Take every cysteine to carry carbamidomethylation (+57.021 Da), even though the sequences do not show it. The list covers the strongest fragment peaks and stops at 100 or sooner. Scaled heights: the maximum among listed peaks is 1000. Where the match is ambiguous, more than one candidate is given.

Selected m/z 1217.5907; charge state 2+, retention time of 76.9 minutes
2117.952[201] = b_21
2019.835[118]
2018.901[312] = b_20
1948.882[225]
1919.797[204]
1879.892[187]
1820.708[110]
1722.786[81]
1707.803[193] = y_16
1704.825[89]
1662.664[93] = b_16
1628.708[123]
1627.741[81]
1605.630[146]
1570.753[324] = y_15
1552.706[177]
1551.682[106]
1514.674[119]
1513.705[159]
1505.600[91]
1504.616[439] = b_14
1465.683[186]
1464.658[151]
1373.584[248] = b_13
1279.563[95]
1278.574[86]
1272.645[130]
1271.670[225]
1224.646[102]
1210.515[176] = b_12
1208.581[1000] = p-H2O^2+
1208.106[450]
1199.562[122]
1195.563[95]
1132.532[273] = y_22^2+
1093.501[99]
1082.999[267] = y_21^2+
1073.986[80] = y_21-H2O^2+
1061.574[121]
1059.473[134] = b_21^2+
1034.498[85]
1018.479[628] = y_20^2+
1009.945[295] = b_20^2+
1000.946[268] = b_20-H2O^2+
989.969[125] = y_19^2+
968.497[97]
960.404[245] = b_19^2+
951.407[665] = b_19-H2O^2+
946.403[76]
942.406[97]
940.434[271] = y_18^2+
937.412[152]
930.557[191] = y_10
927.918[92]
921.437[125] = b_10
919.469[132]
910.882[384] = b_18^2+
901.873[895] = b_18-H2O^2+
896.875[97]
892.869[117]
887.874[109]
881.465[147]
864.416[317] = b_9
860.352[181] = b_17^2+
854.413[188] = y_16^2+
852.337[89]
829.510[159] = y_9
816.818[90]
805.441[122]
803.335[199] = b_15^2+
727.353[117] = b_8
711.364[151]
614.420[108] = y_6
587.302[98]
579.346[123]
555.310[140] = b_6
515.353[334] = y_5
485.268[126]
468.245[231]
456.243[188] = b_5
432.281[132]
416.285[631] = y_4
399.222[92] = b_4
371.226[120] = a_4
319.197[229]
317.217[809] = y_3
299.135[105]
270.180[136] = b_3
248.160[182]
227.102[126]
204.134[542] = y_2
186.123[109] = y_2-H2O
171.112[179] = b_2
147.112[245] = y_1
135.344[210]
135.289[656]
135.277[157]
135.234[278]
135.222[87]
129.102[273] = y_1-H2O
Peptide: AVVEGVGDHGCEYMTGGTVVVLGK (0.99)
Formula: C104H168N28O35S2; Precursor mass error: +0.0 ppm; Intensity explained: 61%; Backbone bonds with an ion: 20 of 23; Order taken from the database: A1-V2, G7-D8, C11-E12

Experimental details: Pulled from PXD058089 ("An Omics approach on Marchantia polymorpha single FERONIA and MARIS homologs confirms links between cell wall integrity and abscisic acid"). The specimen is from Marchantia polymorpha. Conditions of this sample: run type: fraction series; material: thallus with rhizoids; pooled conditions: Tak-1, Tak-2, Mpfer-1, Mpmri-1; extract: strong cation exchange fractionation; fraction: SCX fraction 7. The protease here was trypsin. The instrument in this experiment was Q Exactive Plus; ions were fragmented by HCD.